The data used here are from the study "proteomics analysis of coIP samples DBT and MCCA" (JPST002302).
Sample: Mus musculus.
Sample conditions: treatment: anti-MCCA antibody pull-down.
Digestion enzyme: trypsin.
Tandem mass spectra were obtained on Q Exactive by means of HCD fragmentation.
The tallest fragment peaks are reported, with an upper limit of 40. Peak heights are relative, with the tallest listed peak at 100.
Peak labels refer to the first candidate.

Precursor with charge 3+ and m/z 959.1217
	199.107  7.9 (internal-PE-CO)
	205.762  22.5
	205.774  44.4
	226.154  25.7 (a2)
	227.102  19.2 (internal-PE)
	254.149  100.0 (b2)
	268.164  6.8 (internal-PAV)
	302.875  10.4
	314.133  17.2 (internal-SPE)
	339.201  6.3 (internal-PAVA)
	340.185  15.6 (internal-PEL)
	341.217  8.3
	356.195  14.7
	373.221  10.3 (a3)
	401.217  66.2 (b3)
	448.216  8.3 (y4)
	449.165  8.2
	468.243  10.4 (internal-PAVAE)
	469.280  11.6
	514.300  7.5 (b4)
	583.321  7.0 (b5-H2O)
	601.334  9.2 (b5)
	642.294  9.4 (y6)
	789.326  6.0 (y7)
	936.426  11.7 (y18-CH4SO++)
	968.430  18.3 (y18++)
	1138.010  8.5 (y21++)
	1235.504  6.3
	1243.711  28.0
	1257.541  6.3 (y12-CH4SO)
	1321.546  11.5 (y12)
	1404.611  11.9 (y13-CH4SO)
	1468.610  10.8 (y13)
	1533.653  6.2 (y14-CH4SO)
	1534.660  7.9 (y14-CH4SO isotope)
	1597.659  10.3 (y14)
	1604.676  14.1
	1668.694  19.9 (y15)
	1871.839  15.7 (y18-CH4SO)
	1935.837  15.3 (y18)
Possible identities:
1. [Delta:H(2)C(2)]-LNFLSPELPAVAEFSTNETM[Oxidation]GHSADR (tentative, 40%)
2. something unlisted (tentative, 60%)
Measured neutral mass: 2874.343 Da